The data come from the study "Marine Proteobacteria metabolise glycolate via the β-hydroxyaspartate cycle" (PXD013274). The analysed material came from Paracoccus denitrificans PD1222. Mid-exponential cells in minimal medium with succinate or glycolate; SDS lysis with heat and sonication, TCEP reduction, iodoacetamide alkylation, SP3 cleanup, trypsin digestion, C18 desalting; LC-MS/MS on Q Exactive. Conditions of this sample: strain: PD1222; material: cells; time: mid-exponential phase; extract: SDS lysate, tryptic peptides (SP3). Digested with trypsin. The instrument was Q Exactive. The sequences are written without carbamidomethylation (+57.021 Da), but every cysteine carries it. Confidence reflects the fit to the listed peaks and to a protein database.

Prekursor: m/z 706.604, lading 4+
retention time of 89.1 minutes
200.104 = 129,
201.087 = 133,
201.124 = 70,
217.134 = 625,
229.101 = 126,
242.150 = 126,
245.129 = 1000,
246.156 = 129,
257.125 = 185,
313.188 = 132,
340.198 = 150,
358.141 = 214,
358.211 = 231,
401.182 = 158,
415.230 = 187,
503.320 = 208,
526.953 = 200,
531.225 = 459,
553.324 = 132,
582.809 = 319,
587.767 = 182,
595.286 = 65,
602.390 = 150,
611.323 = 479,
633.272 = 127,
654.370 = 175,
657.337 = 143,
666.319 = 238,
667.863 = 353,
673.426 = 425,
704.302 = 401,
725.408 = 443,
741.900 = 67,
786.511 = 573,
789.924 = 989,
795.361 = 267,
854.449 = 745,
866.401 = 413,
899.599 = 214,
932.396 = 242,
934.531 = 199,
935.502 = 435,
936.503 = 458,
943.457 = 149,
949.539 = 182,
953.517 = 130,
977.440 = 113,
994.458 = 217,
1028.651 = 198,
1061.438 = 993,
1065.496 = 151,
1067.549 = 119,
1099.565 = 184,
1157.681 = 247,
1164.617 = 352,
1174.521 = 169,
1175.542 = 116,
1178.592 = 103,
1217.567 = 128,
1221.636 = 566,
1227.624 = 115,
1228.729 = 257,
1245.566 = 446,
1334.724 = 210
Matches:
#1 MTREDAPMELAPFLGPNVEATGHLAR (99%)
Calculated monoisotopic mass: 2822.3844 Da
Matched intensity: 67%
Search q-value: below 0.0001
Protein: NAD-dependent epimerase/dehydratase (Pden_3553, A1B7X9)
Protein's organism: Paracoccus denitrificans
Stretches of unproven order: M1-D5, P12-F13, G22-L24, A25-R26
Explained peaks: 201.087 -> int EA, 217.134 -> int PF-28, 229.101 -> int PM, 245.129 -> int PF, 246.156 -> y2, 358.141 -> int PME, 358.211 -> int PFL, 401.182 -> b7^2, 526.953 -> y15^3, 531.225 -> b9^2, 553.324 -> y5, 582.809 -> y11^2, 587.767 -> b10^2, 611.323 -> y12^2, 633.272 -> b5, 654.370 -> y6, 667.863 -> y13^2, 704.302 -> b6, 725.408 -> y7, 789.924 -> y15^2, 854.449 -> y8, 932.396 -> b8, 935.502 -> y9-18, 936.503 -> y9-17, 953.517 -> y9, 1061.438 -> b9, 1067.549 -> y10, 1164.617 -> y11, 1174.521 -> b10, 1217.567 -> a11, 1221.636 -> y12, 1245.566 -> b11, 1334.724 -> y13
Probable co-eluting peptide: GQAEEIIAVSIGVK/2 at m/z 707.40, with 257.125 -> b3, 503.320 -> y5, 602.390 -> y6, 673.426 -> y7, 786.511 -> y8, 899.599 -> y9, 1157.681 -> y11